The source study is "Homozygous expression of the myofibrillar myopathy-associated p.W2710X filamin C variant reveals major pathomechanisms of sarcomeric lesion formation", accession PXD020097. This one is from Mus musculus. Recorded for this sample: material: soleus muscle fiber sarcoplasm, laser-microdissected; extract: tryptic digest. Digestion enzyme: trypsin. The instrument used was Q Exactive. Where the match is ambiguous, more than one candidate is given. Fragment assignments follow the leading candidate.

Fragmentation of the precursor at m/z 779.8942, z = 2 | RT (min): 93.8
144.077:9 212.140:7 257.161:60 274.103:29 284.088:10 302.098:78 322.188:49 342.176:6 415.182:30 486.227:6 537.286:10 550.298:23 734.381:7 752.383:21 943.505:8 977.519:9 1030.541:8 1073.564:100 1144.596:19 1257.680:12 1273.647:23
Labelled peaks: a2 274.10 | b2-18 284.09 | b2 302.10 | y2 322.19 | b3 415.18 | y9^2+ 537.29 | y4 550.30 | y9 1073.56 | y10 1144.60 | y11 1257.68
First choice: [Carbamidomethyl]-DELAPPTLDLDFR
Posterior probability: 25%
Not ruled out: DE[Carbamidomethyl]LAPPTLDLDFR (prob. 10%); D[Carbamidomethyl]ELAPPTLDLDFR (prob. 5%)
The fragments leave the site open.
Observed mass: 1557.774 Da